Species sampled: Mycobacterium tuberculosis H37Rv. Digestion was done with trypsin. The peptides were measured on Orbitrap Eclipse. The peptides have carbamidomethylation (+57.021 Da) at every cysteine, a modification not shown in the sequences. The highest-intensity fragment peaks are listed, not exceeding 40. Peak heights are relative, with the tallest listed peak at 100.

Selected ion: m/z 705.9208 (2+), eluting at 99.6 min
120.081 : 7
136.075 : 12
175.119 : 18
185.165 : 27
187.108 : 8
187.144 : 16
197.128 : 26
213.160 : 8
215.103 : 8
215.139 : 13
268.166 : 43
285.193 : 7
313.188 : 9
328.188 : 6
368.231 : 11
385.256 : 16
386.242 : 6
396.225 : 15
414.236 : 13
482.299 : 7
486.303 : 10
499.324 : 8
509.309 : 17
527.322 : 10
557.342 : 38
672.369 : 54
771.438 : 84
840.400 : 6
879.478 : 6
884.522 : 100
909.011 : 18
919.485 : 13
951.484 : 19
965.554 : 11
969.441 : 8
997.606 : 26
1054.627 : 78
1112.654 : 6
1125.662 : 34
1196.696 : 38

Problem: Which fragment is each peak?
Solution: 175.119 [y1 +R]; 385.256 [y3 +PL]; 486.303 [y4 +T]; 557.342 [y5 +A]; 672.369 [y6 +D]; 771.438 [y7 +V]; 884.522 [y8 +L]; 997.606 [y9 +L]; 1054.627 [y10 +G]; 1125.662 [y11 +A]; 1196.696 [y12 +A]; 215.139 [b2 +LT]; 414.236 [b5 +AAG]; 527.322 [b6 +L]; 368.231 [y3-NH3]; 197.128 [b2-H2O]; 268.166 [b3-H2O]; 396.225 [b5-H2O]; 509.309 [b6-H2O]; 187.144 [a2]; 386.242 [a5]; 499.324 [a6]; 185.165 [internal LV-CO]; 187.108 [internal VD-CO]; 213.160 [internal LV]; 215.103 [internal VD]; 313.188 [internal AAGL]; 328.188 [internal LVD]

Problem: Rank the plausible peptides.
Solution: LTAAGLLVDATPLR, 99%

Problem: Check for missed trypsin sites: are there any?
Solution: There are none.

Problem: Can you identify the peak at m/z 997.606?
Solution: m/z 997.606 corresponds to y9, i.e. the last 9 residues (LLVDATPLR), charge 1+.

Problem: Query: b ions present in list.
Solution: b2, b5 and b6.